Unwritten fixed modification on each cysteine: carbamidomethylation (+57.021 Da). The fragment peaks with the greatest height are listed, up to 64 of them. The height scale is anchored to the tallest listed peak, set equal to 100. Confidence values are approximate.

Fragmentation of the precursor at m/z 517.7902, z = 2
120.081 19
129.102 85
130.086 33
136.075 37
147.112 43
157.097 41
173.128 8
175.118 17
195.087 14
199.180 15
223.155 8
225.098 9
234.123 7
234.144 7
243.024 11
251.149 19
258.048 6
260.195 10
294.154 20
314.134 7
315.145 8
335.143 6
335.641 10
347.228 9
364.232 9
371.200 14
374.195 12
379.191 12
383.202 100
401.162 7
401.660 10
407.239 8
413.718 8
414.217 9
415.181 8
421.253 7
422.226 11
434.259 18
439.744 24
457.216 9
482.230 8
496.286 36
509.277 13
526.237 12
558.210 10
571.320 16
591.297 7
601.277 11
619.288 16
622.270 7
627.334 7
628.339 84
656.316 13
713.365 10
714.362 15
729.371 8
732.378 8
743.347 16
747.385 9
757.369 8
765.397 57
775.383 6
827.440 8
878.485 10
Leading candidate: [+43.0058]-LLHGHSSLK (99%)
Mods: carbamylation on the N-terminus
Elemental formula: C45H75N15O13
Calculated monoisotopic mass: 1033.5669 Da
Precursor mass error: -1.0 ppm
Bonds covered: 8 of 8
Protein: Leucine--tRNA ligase, mitochondrial (LARS2, Q15031)
Protein positions: 320-328
Neutral mass: 1033.566 Da
Fragment annotation: 147.112 y1; 260.195 y2; 347.228 y3; 434.259 y4; 571.320 y5; 628.339 y6; 765.397 y7; 383.202 y7^2; 878.485 y8; 439.744 y8^2; 157.097 b1; 407.239 b3; 775.383 b7; 130.086 y1-NH3; 747.385 y7-H2O; 374.195 y7-H2O^2; 757.369 b7-H2O; 379.191 b7-H2O^2; 129.102 a1; 509.277 p-NH3^2; 195.087 HG internal; 223.155 LH-CO internal; 225.098 HS internal; 251.149 LH internal

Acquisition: Source organism: Homo sapiens. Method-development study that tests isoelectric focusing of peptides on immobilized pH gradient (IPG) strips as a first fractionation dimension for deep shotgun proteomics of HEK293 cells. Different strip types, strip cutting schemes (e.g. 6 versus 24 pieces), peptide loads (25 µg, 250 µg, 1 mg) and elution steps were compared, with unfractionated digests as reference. The sample: run type: fraction series; strain: HEK293; material: cells; dose: 1 mg peptide; fraction: 06. Protease used: trypsin. Peptide fragmentation: HCD.